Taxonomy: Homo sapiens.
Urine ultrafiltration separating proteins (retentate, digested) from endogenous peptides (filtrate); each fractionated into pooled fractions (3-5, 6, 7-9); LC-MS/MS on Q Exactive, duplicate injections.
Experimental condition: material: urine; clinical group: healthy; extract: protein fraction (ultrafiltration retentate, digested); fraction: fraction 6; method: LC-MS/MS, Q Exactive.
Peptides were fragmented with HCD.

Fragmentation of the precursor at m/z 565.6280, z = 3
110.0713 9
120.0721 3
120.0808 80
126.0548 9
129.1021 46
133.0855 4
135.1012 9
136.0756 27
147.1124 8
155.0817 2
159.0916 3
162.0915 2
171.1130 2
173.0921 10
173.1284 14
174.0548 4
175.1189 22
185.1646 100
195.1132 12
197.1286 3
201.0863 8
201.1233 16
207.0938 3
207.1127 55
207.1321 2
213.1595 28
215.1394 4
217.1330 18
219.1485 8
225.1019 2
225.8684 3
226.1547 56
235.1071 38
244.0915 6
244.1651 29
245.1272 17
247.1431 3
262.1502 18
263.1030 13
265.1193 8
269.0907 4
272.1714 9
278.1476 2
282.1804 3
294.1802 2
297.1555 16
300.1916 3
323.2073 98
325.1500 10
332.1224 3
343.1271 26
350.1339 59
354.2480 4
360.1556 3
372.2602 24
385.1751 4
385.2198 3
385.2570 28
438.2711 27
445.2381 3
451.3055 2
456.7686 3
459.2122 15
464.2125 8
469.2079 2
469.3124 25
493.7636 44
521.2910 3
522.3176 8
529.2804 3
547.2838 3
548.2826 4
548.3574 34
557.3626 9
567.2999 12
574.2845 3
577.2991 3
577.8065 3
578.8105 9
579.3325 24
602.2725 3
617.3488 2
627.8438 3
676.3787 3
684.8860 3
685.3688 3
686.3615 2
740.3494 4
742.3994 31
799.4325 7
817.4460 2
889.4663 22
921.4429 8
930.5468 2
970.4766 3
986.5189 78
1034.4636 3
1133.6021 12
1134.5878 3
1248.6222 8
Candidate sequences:
1. VLSFDFPFYGHPLR (99%)
Modified residues: none
Precursor error: +0.3 ppm
Taxon: Homo sapiens
Neutral mass: 1693.862 Da
Order not fixed by the main ion series: V1-L2, P12-L13
Fragment assignments: a2 at 185.1646, immonium F at 120.0808, y8 at 986.5189, internal SFD at 350.1339, y8²⁺ at 493.7636, y6 at 742.3994, b2 at 213.1595, y3 at 385.2570, immonium Y at 136.0756, y5 at 579.3325, y1 at 175.1189, y7 at 889.4663, y9²⁺ at 567.2999, immonium H at 110.0713, y10 at 1248.6222, y4 at 522.3176, b3-H2O at 282.1804, y7²⁺ at 445.2381, b3 at 300.1916, internal PFYGH at 602.2725, internal DFP at 360.1556, internal SFD-H2O at 332.1224